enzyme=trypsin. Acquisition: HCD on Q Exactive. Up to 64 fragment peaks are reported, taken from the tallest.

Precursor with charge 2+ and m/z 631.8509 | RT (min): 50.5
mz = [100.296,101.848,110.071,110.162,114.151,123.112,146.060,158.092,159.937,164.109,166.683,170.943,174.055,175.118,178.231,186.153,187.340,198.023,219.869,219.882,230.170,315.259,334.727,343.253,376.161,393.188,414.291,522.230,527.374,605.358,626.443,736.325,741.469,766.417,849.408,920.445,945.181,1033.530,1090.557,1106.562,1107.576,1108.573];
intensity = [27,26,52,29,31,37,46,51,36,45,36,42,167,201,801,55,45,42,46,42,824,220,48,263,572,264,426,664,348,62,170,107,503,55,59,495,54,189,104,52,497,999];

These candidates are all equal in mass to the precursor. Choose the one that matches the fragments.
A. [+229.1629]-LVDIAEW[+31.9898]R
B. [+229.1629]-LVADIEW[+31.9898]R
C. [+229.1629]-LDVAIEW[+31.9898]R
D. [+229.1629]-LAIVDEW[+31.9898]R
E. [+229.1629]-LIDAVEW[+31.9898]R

Final answer: D, [+229.1629]-LAIVDEW[+31.9898]R. How many b and y ions match? 6 for A, 6 for B, 6 for C, 11 for D and 6 for E.

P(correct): 90%
Explained peaks:
y(1)-NH3 158.092
y(1) 175.118
tag ion 230.170
a(1) 315.259
b(1) 343.253
y(2)-NH3 376.161
y(2) 393.188
b(2) 414.291
y(3) 522.230
b(3) 527.374
b(4) 626.443
y(5) 736.325
b(5) 741.469
y(6) 849.408
y(7) 920.445